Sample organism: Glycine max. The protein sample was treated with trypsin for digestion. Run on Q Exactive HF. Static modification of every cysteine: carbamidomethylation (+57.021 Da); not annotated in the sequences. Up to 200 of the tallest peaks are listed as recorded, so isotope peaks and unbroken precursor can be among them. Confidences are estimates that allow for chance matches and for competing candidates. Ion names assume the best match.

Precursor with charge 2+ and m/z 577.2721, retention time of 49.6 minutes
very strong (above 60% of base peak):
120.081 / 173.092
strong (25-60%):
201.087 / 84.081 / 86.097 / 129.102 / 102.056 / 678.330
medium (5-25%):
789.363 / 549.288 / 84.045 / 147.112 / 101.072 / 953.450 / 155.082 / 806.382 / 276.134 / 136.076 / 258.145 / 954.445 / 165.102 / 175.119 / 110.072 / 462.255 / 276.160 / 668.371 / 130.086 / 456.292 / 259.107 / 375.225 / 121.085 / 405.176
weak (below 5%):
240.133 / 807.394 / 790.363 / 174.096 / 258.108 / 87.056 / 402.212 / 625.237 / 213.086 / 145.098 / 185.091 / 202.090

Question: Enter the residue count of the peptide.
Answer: Its length is 10 residues.

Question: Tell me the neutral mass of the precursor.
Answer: Computed: 1152.530 Da. Method: (m/z − 1.00728) × 2.

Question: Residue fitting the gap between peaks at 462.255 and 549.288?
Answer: They sit 87.033 apart, and that matches serine (S) (residue mass 87.032).

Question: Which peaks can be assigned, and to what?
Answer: 84.045 immonium E-H2O | 84.081 immonium K-NH3 | 101.072 immonium Q | 102.056 immonium E | 120.081 immonium F | 121.085 immonium F isotope | 129.102 y1-H2O | 130.086 y1-NH3 | 147.112 y1 | 173.092 a2 | 174.096 a2 isotope | 201.087 b2 | 202.090 b2 isotope | 258.108 int QE | 258.145 y2-H2O | 276.134 int FQ | 276.160 y2 | 375.225 y3 | 405.176 int EFQ | 462.255 y4 | 549.288 y5 | 678.330 y6 | 789.363 y7-NH3 | 790.363 y7-NH3 isotope | 806.382 y7 | 953.450 y8

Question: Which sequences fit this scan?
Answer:
  AEFQESSVEK, probability 99%

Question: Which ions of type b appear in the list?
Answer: b2.

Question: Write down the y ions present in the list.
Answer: y1, y2, y3, y4, y5, y6, y7 and y8.

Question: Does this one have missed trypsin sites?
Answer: None present.